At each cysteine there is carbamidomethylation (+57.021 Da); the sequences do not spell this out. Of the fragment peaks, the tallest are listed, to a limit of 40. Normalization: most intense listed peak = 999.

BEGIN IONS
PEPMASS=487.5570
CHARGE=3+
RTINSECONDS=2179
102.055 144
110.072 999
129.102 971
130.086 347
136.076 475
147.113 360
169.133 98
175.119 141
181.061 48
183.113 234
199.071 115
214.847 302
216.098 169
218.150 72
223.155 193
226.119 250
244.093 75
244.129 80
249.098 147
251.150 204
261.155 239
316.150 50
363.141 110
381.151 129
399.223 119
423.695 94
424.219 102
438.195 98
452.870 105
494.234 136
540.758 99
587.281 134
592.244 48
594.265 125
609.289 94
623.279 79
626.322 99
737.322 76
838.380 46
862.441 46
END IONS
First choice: NEHIENHYYNK (0.50); else NEHLENHYYNK (0.50)
The I/L forms fit the peaks equally well.
Observed mass: 1459.649 Da
Annotation (best match): immonium H at 110.072, y1-H2O at 129.102, immonium Y at 136.076, y1 at 147.113, y1-NH3 at 130.086, y2 at 261.155, int HI at 251.150, int HI-CO at 223.155, a2 at 216.098, immonium E at 102.055, b4 at 494.234, y4 at 587.281, b3 at 381.151, b3-H2O at 363.141, y3 at 424.219, y8^2 at 540.758, y9^2 at 609.289, y2-NH3 at 244.129, b5 at 623.279, b6 at 737.322, b2 at 244.093, b9-NH3^2 at 592.244, y6 at 838.380

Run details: Sample conditions: organism: microbial mat metagenome (Epsilon- and Gammaproteobacteria); material: filamentous microbial biofilm; setting: shallow-water marine gas vent, about 3 m depth; extract: total protein, Laemmli buffer and urea, in-gel trypsin digest; method: label-free nanoLC-MS/MS, C18, Q Exactive HF, data-dependent acquisition. Protease used: trypsin.